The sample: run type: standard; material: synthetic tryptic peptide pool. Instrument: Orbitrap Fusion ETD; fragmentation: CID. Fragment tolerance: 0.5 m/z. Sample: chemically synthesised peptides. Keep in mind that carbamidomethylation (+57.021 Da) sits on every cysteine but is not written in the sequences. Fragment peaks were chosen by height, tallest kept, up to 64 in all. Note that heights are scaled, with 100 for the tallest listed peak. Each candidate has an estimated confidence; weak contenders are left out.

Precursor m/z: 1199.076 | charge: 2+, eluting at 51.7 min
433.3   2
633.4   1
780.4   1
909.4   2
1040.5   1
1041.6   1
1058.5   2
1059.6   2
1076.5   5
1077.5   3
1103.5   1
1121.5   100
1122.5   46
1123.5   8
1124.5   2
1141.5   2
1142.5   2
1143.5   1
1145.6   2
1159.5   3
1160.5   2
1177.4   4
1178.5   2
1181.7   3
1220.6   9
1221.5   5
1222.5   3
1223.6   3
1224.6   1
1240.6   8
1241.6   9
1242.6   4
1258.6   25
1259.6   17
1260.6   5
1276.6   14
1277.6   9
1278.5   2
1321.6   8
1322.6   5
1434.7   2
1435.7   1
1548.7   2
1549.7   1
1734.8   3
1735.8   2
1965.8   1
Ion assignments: y6 780.4, y7 +E 909.4, y9 +PD 1121.5, y10 +V 1220.6, y11 +T 1321.6, y12 +L 1434.7, y15 +GEN 1734.8, b10 1076.5, b11 +T 1177.4, b12 +V 1276.6, y9-H2O 1103.5, b10-H2O 1058.5, b11-H2O 1159.5, b12-H2O 1258.6, b10 13C 1077.5, y9 13C 1122.5, b11 13C 1178.5, y10 13C 1221.5, b12 13C 1277.6, y11 13C 1322.6, y12 13C 1435.7, y15 13C 1735.8
Leading candidate: STIFDVGENLTVPDEFTVEER 0.99
Modified residues: none | Monoisotopic mass: 2396.1384 Da | Cleavages seen: 7 of 20 | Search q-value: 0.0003 | Precursor neutral mass: 2396.137 Da